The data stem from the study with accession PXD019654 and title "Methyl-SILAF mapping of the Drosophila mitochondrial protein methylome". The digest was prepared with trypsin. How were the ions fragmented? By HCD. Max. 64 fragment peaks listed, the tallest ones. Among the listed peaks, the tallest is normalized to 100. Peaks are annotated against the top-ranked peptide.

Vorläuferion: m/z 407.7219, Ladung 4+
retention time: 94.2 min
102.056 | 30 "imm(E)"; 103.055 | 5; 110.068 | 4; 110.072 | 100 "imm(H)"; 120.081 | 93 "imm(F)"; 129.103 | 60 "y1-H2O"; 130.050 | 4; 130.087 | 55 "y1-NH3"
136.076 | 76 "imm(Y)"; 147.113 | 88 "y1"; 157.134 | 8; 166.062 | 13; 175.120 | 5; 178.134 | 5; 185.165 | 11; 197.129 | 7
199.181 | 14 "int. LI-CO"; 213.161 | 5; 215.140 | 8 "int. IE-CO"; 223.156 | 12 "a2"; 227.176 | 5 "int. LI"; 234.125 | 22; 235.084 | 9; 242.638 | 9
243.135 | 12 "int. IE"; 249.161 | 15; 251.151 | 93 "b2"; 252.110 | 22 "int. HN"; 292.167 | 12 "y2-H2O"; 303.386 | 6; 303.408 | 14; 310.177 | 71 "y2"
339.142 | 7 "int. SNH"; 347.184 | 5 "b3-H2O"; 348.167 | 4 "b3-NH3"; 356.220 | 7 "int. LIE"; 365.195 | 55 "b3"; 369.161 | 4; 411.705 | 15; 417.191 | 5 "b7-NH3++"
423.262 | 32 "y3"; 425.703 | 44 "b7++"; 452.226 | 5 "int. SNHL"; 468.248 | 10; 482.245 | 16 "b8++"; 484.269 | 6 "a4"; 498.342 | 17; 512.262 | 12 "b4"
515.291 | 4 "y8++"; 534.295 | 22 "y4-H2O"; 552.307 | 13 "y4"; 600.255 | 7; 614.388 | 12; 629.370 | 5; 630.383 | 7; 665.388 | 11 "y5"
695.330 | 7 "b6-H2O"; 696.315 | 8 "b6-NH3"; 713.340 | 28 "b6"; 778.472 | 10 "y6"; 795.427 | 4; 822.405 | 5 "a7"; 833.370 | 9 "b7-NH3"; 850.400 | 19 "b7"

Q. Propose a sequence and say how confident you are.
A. LHNFSNHLIELYK
Match confidence: confident

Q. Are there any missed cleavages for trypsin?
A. No missed sites.

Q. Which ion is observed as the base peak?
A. m/z 110.072 is labelled imm(H), which refers to the immonium ion of histidine.